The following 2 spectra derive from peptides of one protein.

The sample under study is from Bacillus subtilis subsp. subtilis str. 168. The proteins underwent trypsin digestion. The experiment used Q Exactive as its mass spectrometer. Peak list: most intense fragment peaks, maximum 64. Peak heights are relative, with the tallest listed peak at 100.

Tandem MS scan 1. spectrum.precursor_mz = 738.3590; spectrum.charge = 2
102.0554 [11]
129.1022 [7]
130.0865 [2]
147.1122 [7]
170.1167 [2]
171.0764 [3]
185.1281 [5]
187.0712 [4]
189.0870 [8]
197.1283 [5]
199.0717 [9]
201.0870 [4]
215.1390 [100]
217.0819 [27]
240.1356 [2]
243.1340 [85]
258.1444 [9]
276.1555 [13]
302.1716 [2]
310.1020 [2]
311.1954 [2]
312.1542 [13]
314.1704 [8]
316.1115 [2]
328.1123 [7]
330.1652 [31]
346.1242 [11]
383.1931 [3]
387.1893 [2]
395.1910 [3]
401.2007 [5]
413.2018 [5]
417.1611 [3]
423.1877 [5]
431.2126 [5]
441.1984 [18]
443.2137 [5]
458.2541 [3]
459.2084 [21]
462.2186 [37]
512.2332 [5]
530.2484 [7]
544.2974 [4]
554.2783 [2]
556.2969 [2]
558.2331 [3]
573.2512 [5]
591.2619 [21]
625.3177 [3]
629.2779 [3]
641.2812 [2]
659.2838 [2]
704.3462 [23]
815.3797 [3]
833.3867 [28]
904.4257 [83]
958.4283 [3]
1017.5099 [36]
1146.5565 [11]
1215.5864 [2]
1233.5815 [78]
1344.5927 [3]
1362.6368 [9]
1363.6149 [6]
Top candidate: IESEIAELEGEEK, 0.99
Matched peaks:
y1+ 147.1122
y2+ 276.1555
y4+ 462.2186
y5+ 591.2619
y6+ 704.3462
y7+ 833.3867
y8+ 904.4257
y9+ 1017.5099
y10+ 1146.5565
y11+ 1233.5815
y12+ 1362.6368
b2+ 243.1340
b3+ 330.1652
b4+ 459.2084
y1-H2O+ 129.1022
y1-NH3+ 130.0865
y2-H2O+ 258.1444
y3-H2O+ 387.1893
y5-H2O+ 573.2512
y7-H2O+ 815.3797
b3-H2O+ 312.1542
b4-H2O+ 441.1984
b5-H2O+ 554.2783
b6-H2O+ 625.3177
a2+ 215.1390
a3+ 302.1716
a4+ 431.2126
int(IA) 185.1281
int(EG) 187.0712
int(ES-CO) 189.0870
int(ES-H2O) 199.0717
int(AE) 201.0870
int(ES) 217.0819
int(EIA) 314.1704
int(EGE) 316.1115
int(ESE-H2O) 328.1123
int(ESE) 346.1242
int(SEIA) 401.2007
int(EIAE) 443.2137
immonium E 102.0554

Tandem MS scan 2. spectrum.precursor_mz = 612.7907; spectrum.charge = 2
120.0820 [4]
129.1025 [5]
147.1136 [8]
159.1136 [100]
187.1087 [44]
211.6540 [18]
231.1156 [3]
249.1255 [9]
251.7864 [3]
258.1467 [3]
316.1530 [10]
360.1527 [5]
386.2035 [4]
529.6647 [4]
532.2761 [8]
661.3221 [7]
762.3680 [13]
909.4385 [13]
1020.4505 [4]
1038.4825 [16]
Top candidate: SVEFTEEQQK, 0.99
Matched peaks:
y1+ 147.1136
y4+ 532.2761
y5+ 661.3221
y6+ 762.3680
y7+ 909.4385
y8+ 1038.4825
b2+ 187.1087
b3+ 316.1530
y1-H2O+ 129.1025
y2-NH3+ 258.1467
y3-NH3+ 386.2035
a2+ 159.1136
int(FT-H2O) 231.1156
int(FT) 249.1255
immonium F 120.0820

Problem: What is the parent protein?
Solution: Ribosome-binding ATPase YchF (ychF, P37518).

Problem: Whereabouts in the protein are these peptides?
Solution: SVEFTEEQQK (180-189), IESEIAELEGEEK (243-255).

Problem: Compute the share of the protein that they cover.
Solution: 23 of 366 amino acid residues (6%).